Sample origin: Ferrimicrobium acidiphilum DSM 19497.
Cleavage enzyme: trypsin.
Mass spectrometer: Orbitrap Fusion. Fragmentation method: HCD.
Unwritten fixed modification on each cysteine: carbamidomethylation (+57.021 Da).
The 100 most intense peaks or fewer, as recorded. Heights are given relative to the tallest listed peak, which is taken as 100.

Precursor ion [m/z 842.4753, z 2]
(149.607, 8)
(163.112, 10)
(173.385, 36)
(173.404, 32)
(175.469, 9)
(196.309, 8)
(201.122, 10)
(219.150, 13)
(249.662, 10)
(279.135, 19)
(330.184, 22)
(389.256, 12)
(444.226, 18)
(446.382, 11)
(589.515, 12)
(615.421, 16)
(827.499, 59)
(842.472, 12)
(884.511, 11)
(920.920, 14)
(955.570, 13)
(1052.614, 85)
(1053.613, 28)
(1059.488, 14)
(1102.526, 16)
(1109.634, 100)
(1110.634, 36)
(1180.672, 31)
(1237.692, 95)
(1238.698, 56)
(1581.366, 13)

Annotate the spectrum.
- 615.421: y5
- 827.499: y7
- 1052.614: y10
- 1109.634: y11
- 1180.672: y12
- 1237.692: y13
- 201.122: b2
- 330.184: b3-H2O
- 842.472: parent^2+
- 1053.613: y10 isotope
- 1110.634: y11 isotope
- 1238.698: y13 isotope

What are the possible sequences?
ISFVGAGPGAPDLITLR (99%)

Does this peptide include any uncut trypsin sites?
None present.